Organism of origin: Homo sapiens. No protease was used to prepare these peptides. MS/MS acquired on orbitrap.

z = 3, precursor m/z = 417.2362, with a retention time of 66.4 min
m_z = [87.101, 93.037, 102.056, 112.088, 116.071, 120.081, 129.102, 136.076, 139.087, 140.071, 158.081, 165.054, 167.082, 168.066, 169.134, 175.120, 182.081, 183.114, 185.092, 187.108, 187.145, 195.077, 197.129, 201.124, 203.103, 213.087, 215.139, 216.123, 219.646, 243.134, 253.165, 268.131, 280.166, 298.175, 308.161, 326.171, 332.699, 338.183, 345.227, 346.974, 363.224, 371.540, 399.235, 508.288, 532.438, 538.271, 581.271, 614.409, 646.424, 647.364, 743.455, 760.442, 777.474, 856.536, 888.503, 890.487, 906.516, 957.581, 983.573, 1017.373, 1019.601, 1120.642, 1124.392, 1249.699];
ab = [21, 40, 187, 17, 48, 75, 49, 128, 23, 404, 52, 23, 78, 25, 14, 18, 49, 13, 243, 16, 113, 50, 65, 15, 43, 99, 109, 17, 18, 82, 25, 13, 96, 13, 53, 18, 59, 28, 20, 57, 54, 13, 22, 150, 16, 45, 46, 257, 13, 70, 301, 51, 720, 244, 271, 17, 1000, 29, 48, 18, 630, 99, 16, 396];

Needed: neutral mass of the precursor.
M = (m/z − 1.00728) × 3 = 1248.687 Da.

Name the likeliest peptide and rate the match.
ETLELRGLRY
Confidence in the match: 99%

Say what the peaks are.
102.056 -> a1; 112.088 -> imm(R-NH3); 136.076 -> imm(Y); 182.081 -> y1; 187.145 -> internal TL-CO; 197.129 -> internal TL-H2O; 203.103 -> a2; 213.087 -> b2-H2O; 215.139 -> internal TL; 243.134 -> internal LE; 326.171 -> b3-H2O; 332.699 -> y5++; 338.183 -> y2; 399.235 -> internal ELR; 508.288 -> y4; 647.364 -> y5-NH3; 760.442 -> y6-NH3; 777.474 -> y6; 888.503 -> y7-H2O; 906.516 -> y7; 1019.601 -> y8; 1120.642 -> y9; 1249.699 -> p

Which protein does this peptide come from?
Disco-interacting protein 2 homolog B (DIP2B, Q9P265), residues 1465 to 1474.

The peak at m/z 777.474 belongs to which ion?
For m/z 777.474, the assignment is y6: the last 6 residues (LRGLRY), charge 1+.